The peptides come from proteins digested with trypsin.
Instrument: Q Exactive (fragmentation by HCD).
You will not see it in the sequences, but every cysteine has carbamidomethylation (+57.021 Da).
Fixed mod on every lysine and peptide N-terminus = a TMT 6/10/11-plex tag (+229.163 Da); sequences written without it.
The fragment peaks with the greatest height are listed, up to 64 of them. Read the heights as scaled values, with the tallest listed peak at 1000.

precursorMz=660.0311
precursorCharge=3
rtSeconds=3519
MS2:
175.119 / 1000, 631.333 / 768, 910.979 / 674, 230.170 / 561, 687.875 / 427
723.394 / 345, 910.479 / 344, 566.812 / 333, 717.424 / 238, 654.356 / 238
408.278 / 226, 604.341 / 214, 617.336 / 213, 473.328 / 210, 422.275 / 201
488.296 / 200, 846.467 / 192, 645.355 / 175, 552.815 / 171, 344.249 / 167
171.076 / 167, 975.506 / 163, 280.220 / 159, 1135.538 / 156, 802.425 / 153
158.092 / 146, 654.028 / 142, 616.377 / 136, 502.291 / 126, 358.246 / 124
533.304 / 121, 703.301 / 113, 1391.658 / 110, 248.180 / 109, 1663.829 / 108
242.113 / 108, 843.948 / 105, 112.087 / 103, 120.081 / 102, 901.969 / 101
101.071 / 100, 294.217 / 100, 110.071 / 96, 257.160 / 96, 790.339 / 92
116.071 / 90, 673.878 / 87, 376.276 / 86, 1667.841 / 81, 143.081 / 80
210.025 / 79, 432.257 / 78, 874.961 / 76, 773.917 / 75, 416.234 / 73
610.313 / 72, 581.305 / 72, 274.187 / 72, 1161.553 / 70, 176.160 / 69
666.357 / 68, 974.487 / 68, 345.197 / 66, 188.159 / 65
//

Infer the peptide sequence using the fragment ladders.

The neutral mass of the precursor (m/z 660.0311, 3+) is 1977.071 Da.

y series, read from the C-terminus, starting from water plus a proton (19.018):
y1 175.119: +156.101 = R
y2 274.187: +99.068 = V
y4 432.257: +158.070 = perhaps A + S, or G + T (order unknown)
y5 533.304: +101.047 = T
y6 604.341: +71.037 = A
y7 717.424: +113.083 = L/I
y8 846.467: +129.043 = E
y9 975.506: +129.039 = E
y10 1135.538: +160.032 = C(+57.02)
y12 1391.658: +256.120 = a gap consistent with Q + Q
MH+ exceeds the last y ion by 586.42, corresponding to K(+229.16) with the terminal +229.16

Putting the steps together: K<256.120>CEELAT<158.070>VR. This is not a full sequence. L stands for leucine or isoleucine, which have the same mass.

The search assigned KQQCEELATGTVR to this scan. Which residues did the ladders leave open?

Gap 256.120 -> QQ (256.117)
Gap 158.070 -> GT (158.069)
Total: 1977.072 Da calculated, 1977.071 Da from the precursor.

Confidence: confident
Identified fragments:
175.119	y1
631.333	b6++
230.170	intact tag
687.875	b7++
723.394	b8++
566.812	b5++
717.424	y7
654.356	precursor-NH3+++
604.341	y6
422.275	b3++
846.467	y8
975.506	y9
1135.538	y10
802.425	b10++
158.092	y1-NH3
654.028	precursor-H2O+++
502.291	b4++
358.246	b2++
533.304	y5
1391.658	y12
843.948	b11-H2O++
112.087	immonium R-NH3
101.071	immonium Q
294.217	b1++
257.160	y2-NH3
432.257	y4
773.917	b9++
274.187	y2